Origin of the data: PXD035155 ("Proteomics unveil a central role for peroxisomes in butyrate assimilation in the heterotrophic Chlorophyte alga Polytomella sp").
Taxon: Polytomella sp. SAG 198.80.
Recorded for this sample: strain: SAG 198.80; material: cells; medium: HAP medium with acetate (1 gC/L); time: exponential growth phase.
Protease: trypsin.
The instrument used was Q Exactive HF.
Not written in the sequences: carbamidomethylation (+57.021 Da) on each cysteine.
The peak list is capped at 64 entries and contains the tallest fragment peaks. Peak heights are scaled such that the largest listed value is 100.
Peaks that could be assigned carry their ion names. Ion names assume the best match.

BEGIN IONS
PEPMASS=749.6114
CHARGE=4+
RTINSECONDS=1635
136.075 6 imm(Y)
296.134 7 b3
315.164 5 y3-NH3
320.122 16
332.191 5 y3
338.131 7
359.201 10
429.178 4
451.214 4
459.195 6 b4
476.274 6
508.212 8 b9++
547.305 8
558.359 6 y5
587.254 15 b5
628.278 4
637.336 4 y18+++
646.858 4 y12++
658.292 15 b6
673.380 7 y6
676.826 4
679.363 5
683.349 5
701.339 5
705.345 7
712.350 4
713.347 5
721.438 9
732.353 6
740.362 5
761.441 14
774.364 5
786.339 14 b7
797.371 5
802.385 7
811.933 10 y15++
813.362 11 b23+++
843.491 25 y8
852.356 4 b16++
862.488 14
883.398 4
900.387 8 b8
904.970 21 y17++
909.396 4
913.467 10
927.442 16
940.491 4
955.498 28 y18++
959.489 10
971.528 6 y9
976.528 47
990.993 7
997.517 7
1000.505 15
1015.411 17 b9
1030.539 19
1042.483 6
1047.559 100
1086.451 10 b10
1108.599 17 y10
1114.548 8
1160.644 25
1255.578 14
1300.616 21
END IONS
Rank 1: SAHYQAQNDATGESKDLAHQGLDLIQGK, probability 99%
Mods: none; Formula: C126H199N39O46; Theoretical neutral mass: 2994.4431 Da; Explained intensity: 35%; Bond coverage: 17 of 27; Source protein: T-complex protein 1 subunit alpha (PPAR00522_LOCUS1651, A0A7S0UNY5); Position in protein: 476-503
Likely co-fragmented peptide: SSYIANTTIASIEK (2+, m/z 749.39): b3 338.131, b4 451.214, y5 547.305, y9 976.528, y10 1047.559, y11 1160.644